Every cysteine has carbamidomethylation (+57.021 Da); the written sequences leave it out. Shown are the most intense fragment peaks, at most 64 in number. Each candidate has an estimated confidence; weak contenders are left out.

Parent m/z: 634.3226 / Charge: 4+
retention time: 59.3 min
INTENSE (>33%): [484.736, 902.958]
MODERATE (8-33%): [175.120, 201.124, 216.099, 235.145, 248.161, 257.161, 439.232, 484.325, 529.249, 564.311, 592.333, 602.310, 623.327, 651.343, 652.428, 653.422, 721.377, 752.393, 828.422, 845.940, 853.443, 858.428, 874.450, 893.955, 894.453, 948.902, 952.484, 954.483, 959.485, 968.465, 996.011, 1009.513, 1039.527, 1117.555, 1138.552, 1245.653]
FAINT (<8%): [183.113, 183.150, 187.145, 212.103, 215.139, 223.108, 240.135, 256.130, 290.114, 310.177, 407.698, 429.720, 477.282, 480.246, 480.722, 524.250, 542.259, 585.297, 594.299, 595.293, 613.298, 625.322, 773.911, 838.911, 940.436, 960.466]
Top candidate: ATGGGLSSVGGGSSTIKYTTTSSSSRK, 0.99
Calculated monoisotopic mass: 2533.2620 Da
Bonds covered: 15 of 26
Protein's organism: Homo sapiens
Precursor neutral mass: 2533.261 Da
Peak labels:
y18^2+ 902.958
y21^2+ 1039.527
y17^2+ 874.450
y10 1117.555
y6 651.343
y19^2+ 952.484
internal LS 201.124
y9 954.483
y20^2+ 996.011
y5 564.311
y18-NH3^2+ 894.453
y7 752.393
y8 853.443
y11 1245.653
y16^2+ 845.940
y11^2+ 623.327
y18^3+ 602.310
y18-H2O^2+ 893.955
internal TGG 216.099
b6-H2O 439.232
y14^2+ 773.911
b8-H2O 613.298
internal TI-CO 187.145
b3-H2O 212.103
y4 477.282
internal TI 215.139
internal LS-H2O 183.113

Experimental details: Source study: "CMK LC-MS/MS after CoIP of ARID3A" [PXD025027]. Sample from Homo sapiens. Experimental condition: strain: CMK; health: myeloid leukemia of Down syndrome (cell line); extract: anti-ARID3A pull-down. The digest was prepared with trypsin. Which instrument and fragmentation? Q Exactive HF and HCD.